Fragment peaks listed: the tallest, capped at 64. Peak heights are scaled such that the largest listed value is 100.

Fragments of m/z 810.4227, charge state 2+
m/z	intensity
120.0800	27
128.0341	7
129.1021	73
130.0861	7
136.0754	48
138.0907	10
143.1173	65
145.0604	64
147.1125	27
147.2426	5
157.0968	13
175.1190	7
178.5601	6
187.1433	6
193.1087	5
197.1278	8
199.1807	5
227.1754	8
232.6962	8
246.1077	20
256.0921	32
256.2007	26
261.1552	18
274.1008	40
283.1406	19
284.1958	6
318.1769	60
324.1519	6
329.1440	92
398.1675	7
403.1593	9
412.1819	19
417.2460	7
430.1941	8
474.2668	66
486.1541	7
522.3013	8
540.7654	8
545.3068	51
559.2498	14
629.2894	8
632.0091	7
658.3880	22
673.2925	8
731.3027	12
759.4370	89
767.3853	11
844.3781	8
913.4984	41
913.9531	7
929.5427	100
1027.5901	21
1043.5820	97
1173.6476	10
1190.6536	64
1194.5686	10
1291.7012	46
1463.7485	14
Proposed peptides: {"GVD(cam)TFNGLTLAGVGNK": "90%"}
Modified residues: carbamidomethylation on D3 | Molecular formula: C70H114N20O24 | Calculated monoisotopic mass: 1618.8315 Da | Precursor mass error: -0.4 ppm | Matched intensity: 70% | Bond coverage: 13 of 15 | Stretches of unproven order: G1-V2, G7-L8
Ion assignments:
120.0800	27	F immonium
128.0341	7	none
129.1021	73	a2+
130.0861	7	y1-NH3+
136.0754	48	none
138.0907	10	none
143.1173	65	none
145.0604	64	none
147.1125	27	y1+
147.2426	5	none
157.0968	13	b2+
175.1190	7	none
178.5601	6	none
187.1433	6	none
193.1087	5	none
197.1278	8	none
199.1807	5	none
227.1754	8	none
232.6962	8	none
246.1077	20	D(cam)T-CO internal
256.0921	32	D(cam)T-H2O internal
256.2007	26	none
261.1552	18	y2+
274.1008	40	D(cam)T internal
283.1406	19	none
284.1958	6	none
318.1769	60	y3+
324.1519	6	none
329.1440	92	b3+
398.1675	7	none
403.1593	9	none
412.1819	19	b4-H2O+
417.2460	7	y4+
430.1941	8	b4+
474.2668	66	y5+
486.1541	7	none
522.3013	8	y11++
540.7654	8	none
545.3068	51	y6+
559.2498	14	b5-H2O+
629.2894	8	none
632.0091	7	none
658.3880	22	y7+
673.2925	8	b6-H2O+
731.3027	12	b7-NH3+
759.4370	89	y8+
767.3853	11	none
844.3781	8	b8-NH3+
913.4984	41	none
913.9531	7	none
929.5427	100	y10+
1027.5901	21	none
1043.5820	97	y11+
1173.6476	10	none
1190.6536	64	y12+
1194.5686	10	none
1291.7012	46	y13+
1463.7485	14	y14+

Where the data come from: The sample originates from Flavobacterium johnsoniae. Experimental condition: strain: CJ1827 (streptomycin-resistant derivative of ATCC 17061); material: cell lysate; medium: Casitone Yeast Extract (CYE); extract: anti-GFP co-immunoprecipitation after DSSO cross-linking. The digest was prepared with trypsin. The experiment used Q Exactive Plus as its mass spectrometer. The software merged each recognised isotope cluster into one peak at charge 1.